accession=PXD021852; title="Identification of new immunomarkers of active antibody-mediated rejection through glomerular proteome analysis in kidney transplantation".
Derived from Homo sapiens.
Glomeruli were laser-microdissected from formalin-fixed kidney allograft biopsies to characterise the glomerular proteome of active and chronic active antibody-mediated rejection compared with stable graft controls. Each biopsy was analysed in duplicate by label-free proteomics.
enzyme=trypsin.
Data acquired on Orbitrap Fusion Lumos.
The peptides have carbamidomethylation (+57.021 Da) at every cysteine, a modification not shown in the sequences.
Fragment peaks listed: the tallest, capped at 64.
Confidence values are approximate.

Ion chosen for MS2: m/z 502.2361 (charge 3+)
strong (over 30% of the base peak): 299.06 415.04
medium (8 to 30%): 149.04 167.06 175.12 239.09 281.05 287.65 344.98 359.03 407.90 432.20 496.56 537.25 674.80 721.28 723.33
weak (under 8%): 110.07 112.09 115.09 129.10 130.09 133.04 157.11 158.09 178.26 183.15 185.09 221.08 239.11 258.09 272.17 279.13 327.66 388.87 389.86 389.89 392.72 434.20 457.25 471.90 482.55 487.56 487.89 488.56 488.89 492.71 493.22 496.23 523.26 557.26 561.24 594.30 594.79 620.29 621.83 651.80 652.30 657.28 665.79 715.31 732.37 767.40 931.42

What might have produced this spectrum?
RCTRPICEPCR (almost certain)

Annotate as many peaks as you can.
* 112.09 = Imm-R-NH3
* 133.04 = Imm-C(cam)
* 157.11 = y1-H2O
* 158.09 = y1-NH3
* 175.12 = y1
* 279.13 = b4-NH3^2+
* 287.65 = b4^2+
* 327.66 = b5-NH3^2+
* 392.72 = b6^2+
* 432.20 = y3
* 496.23 = precursor-H2O^3+
* 496.56 = precursor-NH3^3+
* 537.25 = b8^2+
* 557.26 = b4-NH3
* 561.24 = y4
* 594.79 = y9^2+
* 657.28 = b10-NH3^2+
* 665.79 = b10^2+
* 674.80 = y10^2+
* 721.28 = y5
* 767.40 = b6-NH3
* 931.42 = y7

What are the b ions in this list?
b4, b6, b8 and b10.

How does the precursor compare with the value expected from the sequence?
Calculated m/z: 502.2358; error: +0.5 ppm.

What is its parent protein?
Keratin-associated protein 2-1 (KRTAP2-1, Q9BYU5), residues 49 to 59; it is shared, with other genes numbering 2.